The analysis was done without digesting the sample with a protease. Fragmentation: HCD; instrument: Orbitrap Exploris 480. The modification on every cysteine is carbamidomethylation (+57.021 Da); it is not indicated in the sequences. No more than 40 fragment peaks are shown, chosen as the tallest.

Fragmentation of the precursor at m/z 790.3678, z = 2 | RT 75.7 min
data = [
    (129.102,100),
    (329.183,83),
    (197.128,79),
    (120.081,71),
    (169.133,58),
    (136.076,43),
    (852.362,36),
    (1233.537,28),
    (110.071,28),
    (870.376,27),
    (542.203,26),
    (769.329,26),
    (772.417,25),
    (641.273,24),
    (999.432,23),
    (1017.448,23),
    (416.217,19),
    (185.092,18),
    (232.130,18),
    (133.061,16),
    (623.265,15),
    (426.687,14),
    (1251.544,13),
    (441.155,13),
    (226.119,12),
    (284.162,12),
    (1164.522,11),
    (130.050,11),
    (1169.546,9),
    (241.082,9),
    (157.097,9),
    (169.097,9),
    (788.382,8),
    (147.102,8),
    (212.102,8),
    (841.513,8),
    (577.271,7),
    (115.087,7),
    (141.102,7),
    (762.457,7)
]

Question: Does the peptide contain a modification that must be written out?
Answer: Yes, as follows: acetylation on the N-terminus and oxidation on M1.

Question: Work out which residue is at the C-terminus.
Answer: Residue: asparagine (N).

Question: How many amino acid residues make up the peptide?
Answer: Length: 13 residues.

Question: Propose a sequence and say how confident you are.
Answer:
* [+42.0106]-M[+15.9949]NHTVQTFFSPVN - fairly confident, 95%

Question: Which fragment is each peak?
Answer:
- 133.061: y1 +N
- 232.130: y2 +V
- 329.183: y3 +P
- 416.217: y4 +S
- 441.155: b3 +[+42.0106]-M[+15.9949]NH
- 542.203: b4 +T
- 641.273: b5 +V
- 769.329: b6 +Q
- 870.376: b7 +T
- 1017.448: b8 +F
- 1164.522: b9 +F
- 1251.544: b10 +S
- 577.271: b5-CH4SO
- 623.265: b5-H2O
- 852.362: b7-H2O
- 426.687: b7-H2O^2+
- 999.432: b8-H2O
- 1233.537: b10-H2O
- 157.097: internal SP-CO
- 169.133: internal PV-CO
- 185.092: internal SP
- 197.128: internal PV
- 284.162: internal SPV
- 110.071: imm. H
- 120.081: imm. F

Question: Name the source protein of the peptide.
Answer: Interferon-induced transmembrane protein 3 (IFITM3, Q01628), residues 1 to 13 (not unique: other genes encoding it, 1).

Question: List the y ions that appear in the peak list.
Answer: y1, y2, y3 and y4.

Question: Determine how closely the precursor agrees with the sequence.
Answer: The mass error is +4.7 ppm, as the calculated m/z is 790.3641.